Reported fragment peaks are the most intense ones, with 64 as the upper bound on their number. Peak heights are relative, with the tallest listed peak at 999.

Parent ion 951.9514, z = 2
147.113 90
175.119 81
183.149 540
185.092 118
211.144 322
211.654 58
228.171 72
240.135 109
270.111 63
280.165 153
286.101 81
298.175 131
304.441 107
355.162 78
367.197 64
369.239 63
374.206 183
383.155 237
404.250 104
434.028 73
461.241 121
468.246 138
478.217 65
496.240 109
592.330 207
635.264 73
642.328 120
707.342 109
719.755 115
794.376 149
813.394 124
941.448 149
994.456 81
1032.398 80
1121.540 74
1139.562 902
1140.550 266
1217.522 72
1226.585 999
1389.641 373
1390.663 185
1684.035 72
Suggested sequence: ESSPLYSPTFSDSTSAVK [90%]
Mods: none | Precursor error: -0.6 ppm | Intensity explained: 71% | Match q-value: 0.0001 | Taxon: Homo sapiens | Neutral mass: 1901.888 Da
Fragment assignments: 147.11 y1; 183.15 int PL-CO; 185.09 int SP; 211.14 int PL; 228.17 y2-H2O; 280.17 int SPL-H2O; 286.10 b3-H2O; 298.18 int SPL; 374.21 int PLY; 383.16 b4-H2O; 404.25 y4; 461.24 int SPLY; 496.24 b5-H2O; 592.33 y6; 635.26 int PTFSDS; 794.38 y8; 941.45 y9; 1121.54 y11-H2O; 1139.56 y11; 1226.59 y12; 1389.64 y13

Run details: Sample: Homo sapiens. Enzyme: trypsin. Measured on Q Exactive HF. Fragment m/z values are singly charged equivalents where a charge could be assigned, and as recorded otherwise.